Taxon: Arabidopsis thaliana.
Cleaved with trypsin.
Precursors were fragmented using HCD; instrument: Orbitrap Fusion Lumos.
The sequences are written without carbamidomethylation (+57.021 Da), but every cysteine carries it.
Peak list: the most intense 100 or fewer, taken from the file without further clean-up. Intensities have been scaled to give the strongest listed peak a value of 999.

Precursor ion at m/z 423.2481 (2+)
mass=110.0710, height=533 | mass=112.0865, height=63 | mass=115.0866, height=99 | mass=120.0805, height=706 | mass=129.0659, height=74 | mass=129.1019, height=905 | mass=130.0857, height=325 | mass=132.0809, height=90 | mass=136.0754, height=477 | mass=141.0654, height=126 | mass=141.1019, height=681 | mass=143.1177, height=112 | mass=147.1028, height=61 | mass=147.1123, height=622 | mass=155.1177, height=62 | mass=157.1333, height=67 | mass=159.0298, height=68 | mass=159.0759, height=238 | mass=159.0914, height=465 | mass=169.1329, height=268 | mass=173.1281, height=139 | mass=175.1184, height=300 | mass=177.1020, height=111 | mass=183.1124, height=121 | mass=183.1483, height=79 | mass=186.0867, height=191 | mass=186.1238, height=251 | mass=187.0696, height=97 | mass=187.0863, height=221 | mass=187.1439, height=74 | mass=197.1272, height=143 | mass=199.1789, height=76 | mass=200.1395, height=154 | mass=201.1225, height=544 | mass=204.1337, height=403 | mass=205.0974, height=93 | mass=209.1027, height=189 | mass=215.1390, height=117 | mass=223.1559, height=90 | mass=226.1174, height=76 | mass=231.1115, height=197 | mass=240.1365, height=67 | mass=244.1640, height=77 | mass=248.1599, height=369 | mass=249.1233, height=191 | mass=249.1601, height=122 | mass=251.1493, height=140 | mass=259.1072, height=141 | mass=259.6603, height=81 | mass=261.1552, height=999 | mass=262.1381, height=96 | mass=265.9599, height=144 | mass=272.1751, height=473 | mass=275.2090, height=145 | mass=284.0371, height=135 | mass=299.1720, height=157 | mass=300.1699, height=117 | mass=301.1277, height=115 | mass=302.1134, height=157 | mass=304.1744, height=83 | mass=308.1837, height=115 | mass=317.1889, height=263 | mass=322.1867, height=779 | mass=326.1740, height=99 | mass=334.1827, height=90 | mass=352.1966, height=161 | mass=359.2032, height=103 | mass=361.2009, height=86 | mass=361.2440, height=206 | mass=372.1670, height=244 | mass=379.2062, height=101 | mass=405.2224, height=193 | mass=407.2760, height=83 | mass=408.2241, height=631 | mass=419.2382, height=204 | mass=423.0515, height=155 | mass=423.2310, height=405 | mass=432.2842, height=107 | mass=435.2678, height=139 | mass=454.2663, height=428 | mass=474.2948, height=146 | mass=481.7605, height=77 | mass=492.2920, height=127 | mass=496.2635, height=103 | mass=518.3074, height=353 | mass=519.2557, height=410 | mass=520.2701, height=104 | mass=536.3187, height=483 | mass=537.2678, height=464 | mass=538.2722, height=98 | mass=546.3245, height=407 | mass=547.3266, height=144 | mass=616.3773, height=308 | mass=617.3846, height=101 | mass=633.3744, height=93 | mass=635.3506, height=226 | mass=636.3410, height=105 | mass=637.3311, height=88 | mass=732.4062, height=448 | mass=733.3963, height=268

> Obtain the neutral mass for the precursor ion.
M = (m/z − 1.00728) × 2 = 844.482 Da.

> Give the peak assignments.
y1 147.1123
y2 248.1599
y3 361.2440
y4 432.2842
y5 546.3245
y6 732.4062
b2 300.1699
y1-H2O 129.1019
y1-NH3 130.0857
a2 272.1751
Imm-W 159.0914
y5 iso1 547.3266

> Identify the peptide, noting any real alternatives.
LWNALTK
Estimated confidence: almost certain
Probable second peptide in the scan: LAHITPVEFGGK/3 at m/z 423.57, with y2 204.1337, y3 261.1552, b3 322.1867, y4 408.2241, b4 435.2678, b5 536.3187, y5 537.2678, b6 633.3744